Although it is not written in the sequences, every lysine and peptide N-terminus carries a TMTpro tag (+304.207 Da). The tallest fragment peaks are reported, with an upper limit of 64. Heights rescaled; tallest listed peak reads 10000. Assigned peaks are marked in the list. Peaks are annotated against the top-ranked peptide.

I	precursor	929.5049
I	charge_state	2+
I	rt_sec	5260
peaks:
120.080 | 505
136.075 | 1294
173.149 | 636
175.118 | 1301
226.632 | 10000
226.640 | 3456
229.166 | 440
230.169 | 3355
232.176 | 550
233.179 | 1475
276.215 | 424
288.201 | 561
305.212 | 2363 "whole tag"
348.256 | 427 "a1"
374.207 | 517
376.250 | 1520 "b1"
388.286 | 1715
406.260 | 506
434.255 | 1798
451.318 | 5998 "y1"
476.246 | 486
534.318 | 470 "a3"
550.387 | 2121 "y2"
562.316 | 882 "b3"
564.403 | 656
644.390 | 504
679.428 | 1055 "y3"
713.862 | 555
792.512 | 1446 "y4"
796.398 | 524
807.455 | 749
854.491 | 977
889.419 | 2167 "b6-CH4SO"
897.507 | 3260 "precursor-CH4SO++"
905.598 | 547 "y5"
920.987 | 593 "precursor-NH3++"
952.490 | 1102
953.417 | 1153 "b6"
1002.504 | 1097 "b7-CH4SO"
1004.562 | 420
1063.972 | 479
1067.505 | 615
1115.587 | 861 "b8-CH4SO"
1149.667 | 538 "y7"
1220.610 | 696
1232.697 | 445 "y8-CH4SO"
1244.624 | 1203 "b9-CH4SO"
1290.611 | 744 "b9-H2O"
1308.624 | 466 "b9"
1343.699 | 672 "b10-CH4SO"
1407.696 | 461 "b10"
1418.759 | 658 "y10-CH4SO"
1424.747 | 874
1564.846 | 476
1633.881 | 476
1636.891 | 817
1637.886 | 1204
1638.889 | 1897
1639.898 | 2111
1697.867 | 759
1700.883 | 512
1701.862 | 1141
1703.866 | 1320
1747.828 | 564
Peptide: AGEM[Oxidation]EDILEVK (prob. 0.99)
Elemental formula: C68[13C]14H138N14[15N]4O27S | Precursor error: -5.3 ppm | Explained intensity: 39% | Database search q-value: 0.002 | Organism: Mus musculus | Neutral mass: 1856.995 Da

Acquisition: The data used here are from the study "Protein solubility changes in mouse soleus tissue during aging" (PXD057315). Origin (species): Mus musculus. Conditions of this sample: run type: fraction series; material: soleus muscle; fraction: 54. Digestion: trypsin. Instrument: Orbitrap Exploris 480; fragmentation: HCD.